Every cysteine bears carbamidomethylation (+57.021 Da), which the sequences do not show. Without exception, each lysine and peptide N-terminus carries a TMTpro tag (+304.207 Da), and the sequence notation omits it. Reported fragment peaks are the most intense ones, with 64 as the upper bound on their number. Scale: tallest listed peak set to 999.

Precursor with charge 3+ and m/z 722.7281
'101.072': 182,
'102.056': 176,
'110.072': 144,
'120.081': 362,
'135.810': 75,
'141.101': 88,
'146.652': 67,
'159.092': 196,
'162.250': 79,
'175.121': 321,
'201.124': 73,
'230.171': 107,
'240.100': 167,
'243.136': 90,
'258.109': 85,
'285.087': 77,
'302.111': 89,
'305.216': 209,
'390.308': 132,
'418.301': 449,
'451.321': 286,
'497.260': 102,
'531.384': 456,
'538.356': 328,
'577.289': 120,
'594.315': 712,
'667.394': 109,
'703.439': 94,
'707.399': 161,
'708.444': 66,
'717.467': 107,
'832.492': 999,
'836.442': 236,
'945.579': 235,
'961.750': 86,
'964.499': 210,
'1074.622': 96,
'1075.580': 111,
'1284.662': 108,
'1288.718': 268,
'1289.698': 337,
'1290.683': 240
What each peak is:
- Q immonium, 101.072
- E immonium, 102.056
- H immonium, 110.072
- W immonium, 159.092
- y1, 175.121
- internal EQ-H2O, 240.100
- internal LE, 243.136
- internal EQ, 258.109
- cleaved tag, 305.216
- a1, 390.308
- b1, 418.301
- y4, 497.260
- b2, 531.384
- y5-NH3, 577.289
- y5, 594.315
- y6, 707.399
- b3, 717.467
- b4, 832.492
- y7, 836.442
- b5, 945.579
- y8, 964.499
- b6, 1074.622
Ranked matches: {"LLWDLEQQELPANHR": "99%"}
PTMs: only the fixed ones
Monoisotopic mass: 2165.1554 Da
Mass error: +3.3 ppm
Intensity explained: 65%
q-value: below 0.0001
Organism: Mus musculus
Residues the ladder does not order: A12-H14

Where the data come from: The sample was sourced from Mus musculus. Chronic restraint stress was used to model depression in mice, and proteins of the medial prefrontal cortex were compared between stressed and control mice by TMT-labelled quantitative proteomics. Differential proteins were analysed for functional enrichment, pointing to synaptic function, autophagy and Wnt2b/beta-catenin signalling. The sample: material: medial prefrontal cortex. The protein sample was treated with trypsin for digestion. The spectra were recorded on Orbitrap Fusion Lumos.